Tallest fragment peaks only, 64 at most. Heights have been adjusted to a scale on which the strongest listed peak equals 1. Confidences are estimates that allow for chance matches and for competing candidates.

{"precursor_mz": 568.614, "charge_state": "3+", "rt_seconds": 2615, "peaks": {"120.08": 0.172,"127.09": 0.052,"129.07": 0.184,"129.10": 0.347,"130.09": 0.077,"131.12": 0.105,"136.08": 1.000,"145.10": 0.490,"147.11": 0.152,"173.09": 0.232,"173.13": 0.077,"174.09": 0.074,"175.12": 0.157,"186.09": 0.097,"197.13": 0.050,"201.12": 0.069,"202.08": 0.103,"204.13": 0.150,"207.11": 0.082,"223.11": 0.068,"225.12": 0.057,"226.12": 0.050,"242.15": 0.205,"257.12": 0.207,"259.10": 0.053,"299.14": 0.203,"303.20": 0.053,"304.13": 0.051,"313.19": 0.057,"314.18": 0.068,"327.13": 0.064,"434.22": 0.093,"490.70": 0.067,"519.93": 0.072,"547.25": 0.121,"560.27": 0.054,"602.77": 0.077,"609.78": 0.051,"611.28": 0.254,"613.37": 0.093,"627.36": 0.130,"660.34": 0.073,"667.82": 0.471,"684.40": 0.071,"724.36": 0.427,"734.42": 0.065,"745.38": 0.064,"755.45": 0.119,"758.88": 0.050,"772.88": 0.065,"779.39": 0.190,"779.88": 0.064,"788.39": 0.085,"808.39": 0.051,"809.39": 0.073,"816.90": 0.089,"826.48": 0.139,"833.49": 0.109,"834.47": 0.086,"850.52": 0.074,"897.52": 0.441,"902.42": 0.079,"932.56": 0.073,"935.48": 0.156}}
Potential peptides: {"AGQLLQLC(+57.02)RN(+0.98)DVC(+57.02)R": "highly likely, 95%"}
Theoretical neutral mass: 1702.8243 Da; Explained intensity: 28%; From protein: Complement C3 (LOC127354389, A0A8C4HN87); Residues: 1470-1483; Taxon: Dicentrarchus labrax; Order not fixed by the main ion series: C8-D11, V12-C13
Peak annotations:
ion	m/z
b2	129.07
y1	175.12
b3	257.12
y3	434.22
y7++	490.70
y8++	547.25
y9-NH3++	602.77
y9++	611.28
y10++	667.82
y11++	724.36
y12-H2O++	779.39
y12-NH3++	779.88
y12++	788.39
y13-NH3++	808.39
y13++	816.90

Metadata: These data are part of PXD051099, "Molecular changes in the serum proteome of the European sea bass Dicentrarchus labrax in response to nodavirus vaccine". The biological source of the sample is Dicentrarchus labrax. Sample conditions: material: blood serum. Enzymatic digestion was performed using trypsin. Data acquired on Orbitrap Exploris 480.